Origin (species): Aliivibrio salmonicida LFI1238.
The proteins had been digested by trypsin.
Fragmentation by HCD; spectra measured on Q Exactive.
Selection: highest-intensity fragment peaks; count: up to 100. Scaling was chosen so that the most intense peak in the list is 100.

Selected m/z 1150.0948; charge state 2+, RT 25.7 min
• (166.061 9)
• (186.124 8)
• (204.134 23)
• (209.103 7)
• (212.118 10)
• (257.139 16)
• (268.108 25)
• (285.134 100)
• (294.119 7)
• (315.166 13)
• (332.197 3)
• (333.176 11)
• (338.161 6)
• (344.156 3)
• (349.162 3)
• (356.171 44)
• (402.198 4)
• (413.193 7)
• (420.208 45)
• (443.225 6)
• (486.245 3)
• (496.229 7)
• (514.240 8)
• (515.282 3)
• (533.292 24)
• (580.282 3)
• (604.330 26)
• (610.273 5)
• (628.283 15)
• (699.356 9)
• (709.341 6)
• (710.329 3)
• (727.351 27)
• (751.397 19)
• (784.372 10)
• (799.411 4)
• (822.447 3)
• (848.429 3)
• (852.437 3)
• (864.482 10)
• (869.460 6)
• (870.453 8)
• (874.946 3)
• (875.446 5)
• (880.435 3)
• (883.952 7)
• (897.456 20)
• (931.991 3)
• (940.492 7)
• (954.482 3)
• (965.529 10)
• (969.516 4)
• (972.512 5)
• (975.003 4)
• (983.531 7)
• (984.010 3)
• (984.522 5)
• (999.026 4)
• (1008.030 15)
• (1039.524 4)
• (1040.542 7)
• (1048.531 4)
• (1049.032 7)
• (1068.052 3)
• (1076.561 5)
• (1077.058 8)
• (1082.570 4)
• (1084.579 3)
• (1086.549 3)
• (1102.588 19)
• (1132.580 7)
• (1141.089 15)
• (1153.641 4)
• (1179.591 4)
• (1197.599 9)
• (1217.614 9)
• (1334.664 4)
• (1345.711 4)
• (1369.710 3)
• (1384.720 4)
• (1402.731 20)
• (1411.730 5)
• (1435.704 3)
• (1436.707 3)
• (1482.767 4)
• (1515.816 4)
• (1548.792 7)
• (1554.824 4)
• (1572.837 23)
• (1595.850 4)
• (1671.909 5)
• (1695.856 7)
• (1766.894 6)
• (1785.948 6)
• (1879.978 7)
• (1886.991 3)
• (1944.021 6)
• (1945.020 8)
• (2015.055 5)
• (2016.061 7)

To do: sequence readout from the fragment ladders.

A precursor at m/z 1150.0948 with charge 2+ means a neutral mass of 2298.175 Da.

The y series is read from the C-terminus and starts from water plus a proton (19.018):
y2 204.134: +185.116 = a mass that would fit G + K
y3 333.176: +129.042 = E
y4 420.208: +87.032 = S
y5 533.292: +113.084 = L/I
y6 604.330: +71.038 = A
y7 751.397: +147.067 = F
y8 864.482: +113.085 = L/I
y9 965.529: +101.047 = T
y10 1102.588: +137.059 = H
y11 1217.614: +115.026 = D
y12 1345.711: +128.097 = K
y13 1402.731: +57.020 = G
y14 1515.816: +113.085 = L/I
y15 1572.837: +57.021 = G
y16 1671.909: +99.072 = V
y17 1785.948: +114.039 = N
y18 1886.991: +101.043 = T
y19 1944.021: +57.030 = G
y20 2015.055: +71.034 = A
Intact peptide (MH+) less the final y ion: 284.13 = a mass that would fit F + H

For the b series, read from the N-terminus and start from a proton (1.007):
b2 285.134: +284.127 = a mass that would fit F + H
b3 356.171: +71.037 = A
b4 413.193: +57.022 = G
b5 514.240: +101.047 = T
b6 628.283: +114.043 = N
b7 727.351: +99.068 = V
b8 784.372: +57.021 = G
b9 897.456: +113.084 = L/I
b10 954.482: +57.026 = G
b11 1082.570: +128.088 = K
b12 1197.599: +115.029 = D
b13 1334.664: +137.065 = H
b14 1435.704: +101.040 = T
b15 1548.792: +113.088 = L/I
b16 1695.856: +147.064 = F
b17 1766.894: +71.038 = A
b18 1879.978: +113.084 = L/I

These steps get as far as <284.127>AGTNVGLGKDHTLFALSE<185.116>, leaving the gaps open. Leu and Ile weigh the same, so both are written L.

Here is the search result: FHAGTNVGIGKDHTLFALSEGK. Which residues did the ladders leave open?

284.127: FH, 284.127 by calculation
185.116: GK, 185.116 by calculation
Peptide mass: 2298.176 Da (calculated).

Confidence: 99%
Identified fragments:
186.124	y(2)-18
204.134	y(2)
209.103	int. HA
257.139	a(2)
285.134	b(2)
315.166	y(3)-18
332.197	int. LFA
333.176	y(3)
338.161	b(3)-18
344.156	int. AGTN
356.171	b(3)
402.198	y(4)-18
413.193	b(4)
420.208	y(4)
486.245	a(5)
496.229	b(5)-18
514.240	b(5)
515.282	y(5)-18
533.292	y(5)
604.330	y(6)
610.273	b(6)-18
628.283	b(6)
699.356	a(7)
709.341	b(7)-18
710.329	b(7)-17
727.351	b(7)
751.397	y(7)
784.372	b(8)
848.429	b(16)^2
864.482	y(8)
869.460	a(9)
874.946	b(17)-18^2
875.446	b(17)-17^2
880.435	b(9)-17
883.952	b(17)^2
897.456	b(9)
940.492	b(18)^2
954.482	b(10)
965.529	y(9)
972.512	y(19)^2
975.003	b(19)-18^2
984.010	b(19)^2
999.026	y(20)-18^2
1008.030	y(20)^2
1039.524	b(20)-18^2
1048.531	b(20)^2
1049.032	b(20)^2 iso1
1076.561	y(21)^2
1077.058	y(21)^2 iso1
1082.570	b(11)
1084.579	y(10)-18
1102.588	y(10)
1141.089	p-18^2
1179.591	b(12)-18
1197.599	b(12)
1217.614	y(11)
1334.664	b(13)
1345.711	y(12)
1384.720	y(13)-18
1402.731	y(13)
1435.704	b(14)
1436.707	b(14) iso1
1515.816	y(14)
1548.792	b(15)
1554.824	y(15)-18
1572.837	y(15)
1671.909	y(16)
1695.856	b(16)
1766.894	b(17)
1785.948	y(17)
1879.978	b(18)
1886.991	y(18)
1944.021	y(19)
1945.020	y(19) iso1
2015.055	y(20)
2016.061	y(20) iso1